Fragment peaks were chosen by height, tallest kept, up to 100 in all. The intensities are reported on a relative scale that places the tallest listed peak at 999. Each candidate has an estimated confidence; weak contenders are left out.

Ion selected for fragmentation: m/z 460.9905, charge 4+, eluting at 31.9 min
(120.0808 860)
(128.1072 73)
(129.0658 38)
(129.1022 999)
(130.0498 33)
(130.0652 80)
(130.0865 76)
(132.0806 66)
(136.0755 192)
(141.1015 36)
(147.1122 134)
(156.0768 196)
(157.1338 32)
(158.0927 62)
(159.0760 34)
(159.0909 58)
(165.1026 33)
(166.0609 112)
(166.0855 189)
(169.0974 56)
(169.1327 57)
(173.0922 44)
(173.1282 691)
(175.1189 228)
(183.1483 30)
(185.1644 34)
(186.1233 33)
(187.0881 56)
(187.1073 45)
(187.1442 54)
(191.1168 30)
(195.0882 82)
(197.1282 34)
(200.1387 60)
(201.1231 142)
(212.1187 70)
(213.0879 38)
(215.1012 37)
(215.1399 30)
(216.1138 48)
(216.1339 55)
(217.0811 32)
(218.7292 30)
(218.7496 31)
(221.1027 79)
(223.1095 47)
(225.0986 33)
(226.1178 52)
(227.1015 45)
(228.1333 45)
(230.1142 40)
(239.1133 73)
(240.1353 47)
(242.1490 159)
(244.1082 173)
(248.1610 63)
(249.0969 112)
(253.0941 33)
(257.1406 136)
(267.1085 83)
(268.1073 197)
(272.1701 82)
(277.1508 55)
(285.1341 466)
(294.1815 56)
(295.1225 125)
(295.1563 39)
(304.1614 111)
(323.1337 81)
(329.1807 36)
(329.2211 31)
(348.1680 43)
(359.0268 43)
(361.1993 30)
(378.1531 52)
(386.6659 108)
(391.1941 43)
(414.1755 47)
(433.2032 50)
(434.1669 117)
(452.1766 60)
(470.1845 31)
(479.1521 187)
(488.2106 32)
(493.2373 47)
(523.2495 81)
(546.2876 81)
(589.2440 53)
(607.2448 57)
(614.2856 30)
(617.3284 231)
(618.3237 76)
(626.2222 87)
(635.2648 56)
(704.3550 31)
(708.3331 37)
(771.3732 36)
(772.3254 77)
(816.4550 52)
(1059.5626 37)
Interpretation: SIVDEHTDKAKAIEER [99%]
Elemental formula: C77H129N23O29 | Calculated monoisotopic mass: 1839.9327 Da | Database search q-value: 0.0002 | Measured neutral mass: 1839.933 Da | Order not fixed by the main ion series: S1-I2, D4-K9, A10-K11
Annotation:
175.1189,y1
304.1614,y2
433.2032,y3
546.2876,y4
617.3284,y5
816.4550,y7
771.3732,y13^2+
201.1231,b2
158.0927,y1-NH3
173.1282,a2

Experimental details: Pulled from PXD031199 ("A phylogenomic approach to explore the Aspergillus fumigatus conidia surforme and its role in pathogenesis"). Experimental condition: material: conidial surface peptides (trypsin shaving); medium: potato dextrose agar. Proteins were cut into peptides with trypsin. Data were collected on Q Exactive HF.